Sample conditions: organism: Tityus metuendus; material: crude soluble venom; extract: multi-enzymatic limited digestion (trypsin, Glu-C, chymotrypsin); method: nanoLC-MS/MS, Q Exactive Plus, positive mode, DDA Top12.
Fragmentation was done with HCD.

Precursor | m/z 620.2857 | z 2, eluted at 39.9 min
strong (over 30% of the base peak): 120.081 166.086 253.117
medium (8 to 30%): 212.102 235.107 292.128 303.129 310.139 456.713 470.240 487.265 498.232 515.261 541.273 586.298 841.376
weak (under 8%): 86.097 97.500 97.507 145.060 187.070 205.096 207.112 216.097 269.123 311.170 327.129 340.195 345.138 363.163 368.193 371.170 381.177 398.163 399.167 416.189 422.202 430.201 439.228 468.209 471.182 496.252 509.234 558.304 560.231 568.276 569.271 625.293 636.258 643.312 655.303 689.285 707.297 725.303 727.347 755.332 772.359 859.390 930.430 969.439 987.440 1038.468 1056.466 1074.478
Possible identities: {"FGPNVAGESAGSF": 0.99}
Mods: none
Formula: C55H78N14O19
Monoisotopic mass: 1238.5568 Da
Precursor mass error: +0.1 ppm
Explained intensity: 84%
Bond coverage: 10 of 12
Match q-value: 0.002
Residues the ladder does not order: F1-G2, P3-N4
Peak identities: 166.09 y1; 120.08 F immonium; 253.12 y2; 515.26 b5; 292.13 y3-18; 498.23 b5-17; 586.30 b6; 310.14 y3; 212.10 internal PN; 841.38 b9-18; 303.13 internal SAGS; 235.11 y2-18; 487.27 a5; 416.19 b4; 987.44 b11; 1056.47 b12-18; 145.06 internal GS; 216.10 internal SAG; 569.27 b6-17; 707.30 y8-18; 772.36 b8; 368.19 internal GPNV; 1074.48 b12; 363.16 y4-18; 969.44 b11-18; 859.39 b9; 311.17 internal PNV; 468.21 y5; 269.12 internal GPN; 755.33 b8-17; 725.30 y8; 399.17 b4-17; 636.26 y7-18; 381.18 y4; 558.30 a6; 439.23 internal PNVAG; 345.14 internal AGES; 930.43 b10; 187.07 internal GE; 205.10 b2; 643.31 b7